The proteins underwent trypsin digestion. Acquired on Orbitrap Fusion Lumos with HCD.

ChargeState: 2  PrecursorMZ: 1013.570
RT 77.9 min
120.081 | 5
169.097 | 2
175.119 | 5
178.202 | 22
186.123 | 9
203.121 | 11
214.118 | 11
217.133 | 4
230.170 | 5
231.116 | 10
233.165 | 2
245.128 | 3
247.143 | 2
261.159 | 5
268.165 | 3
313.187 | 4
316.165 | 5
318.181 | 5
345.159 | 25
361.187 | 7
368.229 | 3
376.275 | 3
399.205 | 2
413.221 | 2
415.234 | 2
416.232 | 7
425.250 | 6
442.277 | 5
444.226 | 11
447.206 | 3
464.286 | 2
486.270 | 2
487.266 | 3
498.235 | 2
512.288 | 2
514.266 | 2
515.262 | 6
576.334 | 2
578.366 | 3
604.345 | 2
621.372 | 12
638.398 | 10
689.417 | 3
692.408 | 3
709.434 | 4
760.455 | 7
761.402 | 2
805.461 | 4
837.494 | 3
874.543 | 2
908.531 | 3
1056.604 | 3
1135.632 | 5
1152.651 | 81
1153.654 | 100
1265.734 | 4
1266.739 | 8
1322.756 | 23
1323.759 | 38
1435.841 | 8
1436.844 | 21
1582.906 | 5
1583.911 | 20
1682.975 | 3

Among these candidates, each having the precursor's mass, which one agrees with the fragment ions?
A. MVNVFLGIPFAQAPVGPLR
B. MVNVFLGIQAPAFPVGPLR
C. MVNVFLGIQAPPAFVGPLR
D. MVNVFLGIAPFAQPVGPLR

A

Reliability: high
Matched peaks:
175.119  y(1) +R
442.277  y(4) +GPL
638.398  y(6) +PV
709.434  y(7) +A
837.494  y(8) +Q
908.531  y(9) +A
1152.651  y(11) +PF
1265.734  y(12) +I
1322.756  y(13) +G
1435.841  y(14) +L
1582.906  y(15) +F
231.116  b(2) +MV
345.159  b(3) +N
444.226  b(4) +V
761.402  b(7) +FLG
368.229  y(3)-NH3
425.250  y(4)-NH3
621.372  y(6)-NH3
692.408  y(7)-NH3
1135.632  y(11)-NH3
203.121  a(2)
416.232  a(4)
169.097  int AP
186.123  int VN-CO
214.118  int VN
217.133  int PF-CO
233.165  int FL-CO
245.128  int PF
247.143  int VF
261.159  int FL
268.165  int GIP
313.187  int VNV
316.165  int PFA
318.181  int FLG
361.187  int NVF
415.234  int GIPF
464.286  int PVGPL
515.262  int PFAQA
120.081  immonium F
1153.654  y(11) M+1